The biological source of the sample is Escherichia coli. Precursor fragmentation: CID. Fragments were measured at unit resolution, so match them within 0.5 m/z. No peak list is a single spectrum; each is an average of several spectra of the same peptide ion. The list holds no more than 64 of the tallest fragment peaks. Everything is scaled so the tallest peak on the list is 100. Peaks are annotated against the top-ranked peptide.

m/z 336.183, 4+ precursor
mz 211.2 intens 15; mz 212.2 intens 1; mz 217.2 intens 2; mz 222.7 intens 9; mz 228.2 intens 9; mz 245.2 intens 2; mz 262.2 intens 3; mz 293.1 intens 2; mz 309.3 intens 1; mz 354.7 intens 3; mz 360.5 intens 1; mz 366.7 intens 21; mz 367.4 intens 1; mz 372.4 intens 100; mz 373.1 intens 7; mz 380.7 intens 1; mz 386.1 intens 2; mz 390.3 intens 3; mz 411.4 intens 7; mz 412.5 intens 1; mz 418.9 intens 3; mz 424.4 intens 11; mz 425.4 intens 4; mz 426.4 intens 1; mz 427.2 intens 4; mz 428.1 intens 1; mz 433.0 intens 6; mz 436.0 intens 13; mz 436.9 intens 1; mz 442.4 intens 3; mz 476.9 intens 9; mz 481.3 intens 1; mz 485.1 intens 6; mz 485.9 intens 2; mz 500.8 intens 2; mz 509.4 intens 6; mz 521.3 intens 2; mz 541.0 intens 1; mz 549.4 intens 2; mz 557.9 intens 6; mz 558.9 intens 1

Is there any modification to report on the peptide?
No modification to report.

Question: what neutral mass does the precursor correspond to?
The m/z less the proton mass (1.00728), all multiplied by 4, is 1340.703 Da.

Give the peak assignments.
{"b2-NH3": 211.2, "b2": 228.2, "y2": 262.2, "b6²⁺": 354.7, "y9³⁺": 372.4, "y3": 390.3, "b7²⁺": 411.4, "y10³⁺": 424.4, "y7²⁺": 436.0, "b8²⁺": 476.9, "y8²⁺": 509.4, "y9²⁺": 557.9}

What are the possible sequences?
ARPFVHIMQDK, almost certain, 99%

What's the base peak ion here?
The annotation at m/z 372.4 is y9³⁺, which stands for the last 9 residues (PFVHIMQDK), charge 3+.

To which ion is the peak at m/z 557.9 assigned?
Peak at m/z 557.9, assigned y9²⁺: the last 9 residues (PFVHIMQDK), charge 2+.

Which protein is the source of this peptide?
Bifunctional glutathionylspermidine synthetase/amidase (gss, P0AES0), residues 378 to 388.